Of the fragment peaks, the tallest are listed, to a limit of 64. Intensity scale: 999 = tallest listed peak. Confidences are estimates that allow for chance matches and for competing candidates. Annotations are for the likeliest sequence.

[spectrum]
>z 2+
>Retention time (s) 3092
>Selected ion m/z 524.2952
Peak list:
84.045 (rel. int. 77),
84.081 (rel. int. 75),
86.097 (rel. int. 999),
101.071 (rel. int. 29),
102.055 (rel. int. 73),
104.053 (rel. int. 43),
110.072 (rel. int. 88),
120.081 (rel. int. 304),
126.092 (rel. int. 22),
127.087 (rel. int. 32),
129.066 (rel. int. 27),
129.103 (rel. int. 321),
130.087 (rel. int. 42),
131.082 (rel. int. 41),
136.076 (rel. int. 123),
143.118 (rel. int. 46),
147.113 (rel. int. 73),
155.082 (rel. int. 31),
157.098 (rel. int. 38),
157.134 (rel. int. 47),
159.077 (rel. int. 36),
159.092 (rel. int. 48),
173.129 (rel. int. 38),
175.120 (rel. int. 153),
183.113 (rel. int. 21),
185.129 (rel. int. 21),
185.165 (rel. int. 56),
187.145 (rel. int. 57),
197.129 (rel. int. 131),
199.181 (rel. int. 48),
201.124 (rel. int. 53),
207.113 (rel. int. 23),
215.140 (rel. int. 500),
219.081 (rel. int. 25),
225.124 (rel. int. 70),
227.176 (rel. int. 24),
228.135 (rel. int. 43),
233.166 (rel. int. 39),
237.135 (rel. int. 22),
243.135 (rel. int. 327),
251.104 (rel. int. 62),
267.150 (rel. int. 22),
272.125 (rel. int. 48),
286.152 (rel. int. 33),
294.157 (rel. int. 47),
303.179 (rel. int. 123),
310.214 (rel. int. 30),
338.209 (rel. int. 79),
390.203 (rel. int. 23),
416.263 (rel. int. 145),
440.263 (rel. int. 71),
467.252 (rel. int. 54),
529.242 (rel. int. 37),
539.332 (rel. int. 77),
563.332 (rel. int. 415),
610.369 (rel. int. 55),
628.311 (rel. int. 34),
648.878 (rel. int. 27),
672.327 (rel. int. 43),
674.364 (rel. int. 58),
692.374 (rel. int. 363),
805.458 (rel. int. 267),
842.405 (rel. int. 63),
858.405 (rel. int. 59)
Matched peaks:
y1	175.120
y2	303.179
y3	416.263
y4	563.332
y5	692.374
y6	805.458
b2	243.135
y2-NH3	286.152
y5-H2O	674.364
b2-H2O	225.124
b3-H2O	338.209
b4-H2O	467.252
a1	102.055
a2	215.140
int LL-CO	199.181
int LL	227.176
int LEF	390.203
imm E-H2O	84.045
imm L/I	86.097
imm Q	101.071
imm F	120.081
Proposed sequence: ELLEFIQR (0.99)
Elemental formula: C48H78N12O14; Calculated monoisotopic mass: 1046.5760 Da; Error: -0.2 ppm; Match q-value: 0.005; Precursor neutral mass: 1046.576 Da; Order not fixed by the main ion series: E1-L2

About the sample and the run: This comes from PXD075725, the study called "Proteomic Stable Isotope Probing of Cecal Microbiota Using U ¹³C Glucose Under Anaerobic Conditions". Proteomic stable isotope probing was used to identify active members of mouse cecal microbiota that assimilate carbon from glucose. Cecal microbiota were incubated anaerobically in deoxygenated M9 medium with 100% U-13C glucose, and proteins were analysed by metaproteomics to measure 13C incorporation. Experimental condition: organism: mouse cecal microbiota; treatment: 100% U-13C glucose labelling; medium: deoxygenated M9 medium with 0.3 g/L sodium thioglycolate; setting: anaerobic incubation. Digestion protease: trypsin. The spectra come from Orbitrap Fusion Lumos, and fragmentation was by HCD.